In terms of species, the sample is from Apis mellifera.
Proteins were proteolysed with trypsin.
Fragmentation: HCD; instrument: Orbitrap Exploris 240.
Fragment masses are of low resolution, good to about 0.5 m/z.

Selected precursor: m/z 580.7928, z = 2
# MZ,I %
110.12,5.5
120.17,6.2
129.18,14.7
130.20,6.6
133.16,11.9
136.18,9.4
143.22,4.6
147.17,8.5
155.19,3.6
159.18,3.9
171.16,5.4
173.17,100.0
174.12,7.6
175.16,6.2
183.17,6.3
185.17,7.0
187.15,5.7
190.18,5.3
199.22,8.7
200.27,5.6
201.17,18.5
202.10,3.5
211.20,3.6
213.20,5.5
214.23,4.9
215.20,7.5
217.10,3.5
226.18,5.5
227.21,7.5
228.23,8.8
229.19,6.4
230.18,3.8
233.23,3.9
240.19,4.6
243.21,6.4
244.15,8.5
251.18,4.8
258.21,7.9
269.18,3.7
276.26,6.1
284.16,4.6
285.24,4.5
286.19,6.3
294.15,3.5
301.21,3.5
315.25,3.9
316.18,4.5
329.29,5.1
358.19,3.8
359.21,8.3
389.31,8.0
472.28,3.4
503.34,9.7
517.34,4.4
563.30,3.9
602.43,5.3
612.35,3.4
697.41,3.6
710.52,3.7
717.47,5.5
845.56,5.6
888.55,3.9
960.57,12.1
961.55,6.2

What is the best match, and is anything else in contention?
SLDGADVNLEK
Confidence: high

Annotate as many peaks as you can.
y1 147.17; y2 276.26; y3 389.31; y4 503.34; y5 602.43; y6 717.47; y6^2+ 359.21; y8 845.56; y9 960.57; b2 201.17; b3 316.18; y1-H2O 129.18; y2-H2O 258.21; b2-H2O 183.17; a2 173.17; y9 13C 961.55